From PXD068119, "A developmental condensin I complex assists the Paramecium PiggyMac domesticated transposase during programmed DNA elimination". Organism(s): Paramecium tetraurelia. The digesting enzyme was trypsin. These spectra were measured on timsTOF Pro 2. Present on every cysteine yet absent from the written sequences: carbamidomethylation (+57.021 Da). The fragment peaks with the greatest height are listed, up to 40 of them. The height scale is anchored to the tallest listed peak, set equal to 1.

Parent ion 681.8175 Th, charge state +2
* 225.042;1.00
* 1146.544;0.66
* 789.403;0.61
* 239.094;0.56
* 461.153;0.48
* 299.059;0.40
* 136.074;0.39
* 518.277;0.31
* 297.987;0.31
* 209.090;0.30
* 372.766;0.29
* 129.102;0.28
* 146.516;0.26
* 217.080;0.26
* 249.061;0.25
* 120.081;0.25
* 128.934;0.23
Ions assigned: 518.28 y4 | 789.40 y7 +AAE | 1146.54 y10 +DEI | 217.08 b2 +SE | 461.15 b4 +DE | 129.10 y1-H2O
Shortlist: {"SEDEIAAELEEK": "90%"}
Chemical formula: C56H91N13O26
Monoisotopic mass: 1361.6198 Da
Error: +0.5 ppm
Explained intensity: 38%
Bond coverage: 4 of 11
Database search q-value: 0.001
Source protein: RNA helicase (GSPATT00021822001, A0E037)
Residues: 419-430